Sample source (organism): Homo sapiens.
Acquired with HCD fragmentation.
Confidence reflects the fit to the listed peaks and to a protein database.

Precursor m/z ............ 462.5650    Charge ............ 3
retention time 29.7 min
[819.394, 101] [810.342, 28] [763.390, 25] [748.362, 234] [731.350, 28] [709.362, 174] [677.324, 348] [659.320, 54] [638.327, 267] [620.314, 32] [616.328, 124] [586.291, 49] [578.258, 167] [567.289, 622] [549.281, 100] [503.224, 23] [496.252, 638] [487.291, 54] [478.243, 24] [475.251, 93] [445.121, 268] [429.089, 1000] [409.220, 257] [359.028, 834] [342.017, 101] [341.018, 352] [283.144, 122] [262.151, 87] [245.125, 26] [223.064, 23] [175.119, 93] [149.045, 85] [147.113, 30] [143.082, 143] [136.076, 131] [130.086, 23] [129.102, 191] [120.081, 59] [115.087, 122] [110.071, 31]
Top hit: KNYDGVAAASFSR
Certainty: very strong
PTMs: none
Formula: C60H92N18O20
Calculated mass: 1384.6735 Da
Mass error: -0.3 ppm
Bonds covered: 8 of 12
Protein: Thyrotropin-releasing hormone-degrading ectoenzyme (TRHDE, Q9UKU6)
Precursor neutral mass: 1384.673 Da
Fragment annotation:
- internal AA-CO, 115.087
- imm(F), 120.081
- imm(Y), 136.076
- internal AA, 143.082
- y1+, 175.119
- y2-NH3+, 245.125
- y2+, 262.151
- y3+, 409.220
- y4-H2O+, 478.243
- y4+, 496.252
- b4-H2O+, 503.224
- y5-H2O+, 549.281
- y5+, 567.289
- b5+, 578.258
- y6-H2O+, 620.314
- y6+, 638.327
- b6-H2O+, 659.320
- b6+, 677.324
- y7+, 709.362
- b7+, 748.362
- b8+, 819.394